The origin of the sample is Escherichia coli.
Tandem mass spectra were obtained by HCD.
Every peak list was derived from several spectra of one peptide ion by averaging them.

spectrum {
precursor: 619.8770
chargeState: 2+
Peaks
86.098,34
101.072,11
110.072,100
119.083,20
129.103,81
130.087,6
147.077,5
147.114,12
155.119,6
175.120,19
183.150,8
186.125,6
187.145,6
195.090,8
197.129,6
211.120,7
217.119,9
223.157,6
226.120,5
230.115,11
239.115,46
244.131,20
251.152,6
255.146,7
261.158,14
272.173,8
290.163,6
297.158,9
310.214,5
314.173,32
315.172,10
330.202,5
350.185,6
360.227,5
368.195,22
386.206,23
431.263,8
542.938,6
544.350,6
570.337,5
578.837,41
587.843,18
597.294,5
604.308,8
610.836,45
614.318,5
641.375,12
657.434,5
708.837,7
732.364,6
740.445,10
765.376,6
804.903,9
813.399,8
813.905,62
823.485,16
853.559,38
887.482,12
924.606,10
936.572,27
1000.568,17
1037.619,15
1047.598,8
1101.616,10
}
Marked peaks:
y(1) +K 147.114
y(2) +N 261.158
y(3) +V 360.227
y(4) +A 431.263
y(5) +L 544.350
y(6) +I 657.434
y(8) +PV 853.559
b(3) +EGK 315.172
b(4) +A 386.206
y(1)-18 129.103
y(1)-17 130.087
y(2)-17 244.131
b(3)-18 297.158
b(4)-18 368.195
internal-PVI 310.214
immonium L/I 86.098
Sequence: EGKAPVILAVNK [99%]
Modifications: none
Formula: C56H99N15O16
Intensity explained: 29%
Bonds covered: 8 of 11
Protein match: GTPase Era (era, P06616)
Order not shown by the fragments: E1-K3, P5-V6